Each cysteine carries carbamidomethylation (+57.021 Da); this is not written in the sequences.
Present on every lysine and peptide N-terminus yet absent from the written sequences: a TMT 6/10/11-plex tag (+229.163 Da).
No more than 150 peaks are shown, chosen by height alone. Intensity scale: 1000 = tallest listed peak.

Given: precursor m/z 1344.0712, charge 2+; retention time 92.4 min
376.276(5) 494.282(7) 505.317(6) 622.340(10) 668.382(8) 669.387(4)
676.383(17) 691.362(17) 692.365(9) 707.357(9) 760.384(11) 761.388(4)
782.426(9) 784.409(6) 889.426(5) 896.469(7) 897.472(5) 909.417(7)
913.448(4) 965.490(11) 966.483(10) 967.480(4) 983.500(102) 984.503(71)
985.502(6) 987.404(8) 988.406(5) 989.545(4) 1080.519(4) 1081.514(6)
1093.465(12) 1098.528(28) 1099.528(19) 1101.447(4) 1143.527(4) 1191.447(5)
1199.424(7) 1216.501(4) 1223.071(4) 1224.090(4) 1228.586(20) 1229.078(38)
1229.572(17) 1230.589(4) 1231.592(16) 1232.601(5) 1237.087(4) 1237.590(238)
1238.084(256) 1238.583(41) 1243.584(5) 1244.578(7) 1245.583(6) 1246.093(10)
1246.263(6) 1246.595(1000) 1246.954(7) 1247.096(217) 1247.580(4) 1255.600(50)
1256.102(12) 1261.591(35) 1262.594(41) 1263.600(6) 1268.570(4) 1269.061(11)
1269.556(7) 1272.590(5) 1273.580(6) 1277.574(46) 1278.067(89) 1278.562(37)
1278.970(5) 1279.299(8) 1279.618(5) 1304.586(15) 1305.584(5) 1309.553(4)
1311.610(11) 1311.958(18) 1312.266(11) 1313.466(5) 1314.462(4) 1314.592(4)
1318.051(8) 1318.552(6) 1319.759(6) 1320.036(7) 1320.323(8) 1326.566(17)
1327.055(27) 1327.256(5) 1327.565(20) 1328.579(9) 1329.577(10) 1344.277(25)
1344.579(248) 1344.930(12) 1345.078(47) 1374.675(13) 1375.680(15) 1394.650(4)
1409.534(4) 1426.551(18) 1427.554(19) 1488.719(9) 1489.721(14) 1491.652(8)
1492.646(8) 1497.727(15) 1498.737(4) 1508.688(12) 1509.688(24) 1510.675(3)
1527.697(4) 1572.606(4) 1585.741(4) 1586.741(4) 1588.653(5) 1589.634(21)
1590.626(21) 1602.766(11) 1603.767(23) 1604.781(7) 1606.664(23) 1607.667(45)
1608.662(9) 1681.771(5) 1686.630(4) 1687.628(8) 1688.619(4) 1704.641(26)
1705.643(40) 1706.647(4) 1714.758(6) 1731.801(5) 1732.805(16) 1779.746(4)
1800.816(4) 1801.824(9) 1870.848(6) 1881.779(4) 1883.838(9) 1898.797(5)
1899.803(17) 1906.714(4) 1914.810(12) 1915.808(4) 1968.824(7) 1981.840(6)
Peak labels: 376.276 y1+ +K; 505.317 y2+ +E; 668.382 y3+ +Y; 782.426 y4+ +N; 896.469 y5+ +N; 983.500 y6+ +S; 1098.528 y7+ +D; 1261.591 y8+ +Y; 1374.675 y9+ +I; 1488.719 y10+ +N; 1602.766 y11+ +N; 1731.801 y12+ +E; 1898.797 y13+ +S(ph); 494.282 b2+ +TY; 622.340 b3+ +Q; 1199.424 b7+; 1313.466 b8+ +N; 1426.551 b9+ +I; 1704.641 b11+ +YD; 965.490 y6-H2O+; 1080.519 y7-H2O+; 1243.584 y8-H2O+; 1585.741 y11-NH3+; 1800.816 y13-H3PO4+; 1881.779 y13-NH3+; 691.362 b4-H3PO4+; 987.404 b6-H3PO4+; 1101.447 b7-H3PO4+; 1409.534 b9-NH3+; 1606.664 b11-H3PO4+; 1686.630 b11-H2O+; 1687.628 b11-NH3+; 669.387 y3+ 13C; 692.365 b4-H3PO4+ 13C; 897.472 y5+ 13C; 984.503 y6+ 13C; 985.502 y6+ 13C2; 988.406 b6-H3PO4+ 13C; 1081.514 y7-H2O+ 13C; 1099.528 y7+ 13C; 1244.578 y8-H2O+ 13C; 1245.583 y8-H2O+ 13C2; 1262.594 y8+ 13C; 1263.600 y8+ 13C2; 1314.462 b8+ 13C; 1375.680 y9+ 13C; 1427.554 b9+ 13C; 1489.721 y10+ 13C; 1586.741 y11-NH3+ 13C; 1607.667 b11-H3PO4+ 13C; 1608.662 b11-H3PO4+ 13C2; 1688.619 b11-NH3+ 13C; 1705.643 b11+ 13C; 1706.647 b11+ 13C2
Call: TYQS(ph)S(ph)ENNIYDSNNYEK, probable
PTMs: phosphorylation on S4 and phosphorylation on S5; Calculated mass: 2686.1243 Da; Mass error: +1.3 ppm; Intensity explained: 20%; Backbone bonds with an ion: 15 of 16; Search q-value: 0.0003; Precursor neutral mass: 2686.128 Da

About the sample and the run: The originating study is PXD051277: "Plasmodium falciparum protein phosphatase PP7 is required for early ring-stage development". Source species: Plasmodium falciparum 3D7. Conditions of this sample: strain: 3D7 DiCre PP7-HA:loxP; material: schizonts (saponin-lysed parasite pellet); medium: RPMI 1640 with Albumax II in human erythrocytes; extract: SMOAC phosphopeptide enrichment, basic reversed-phase fractionation; tmt channels: vehicle (DMSO) vs rapamycin-induced PP7 disruption, 5 each; fraction: fraction 4. Proteins were proteolysed with trypsin. Fragmentation was carried out by CID, with Orbitrap Eclipse as the instrument.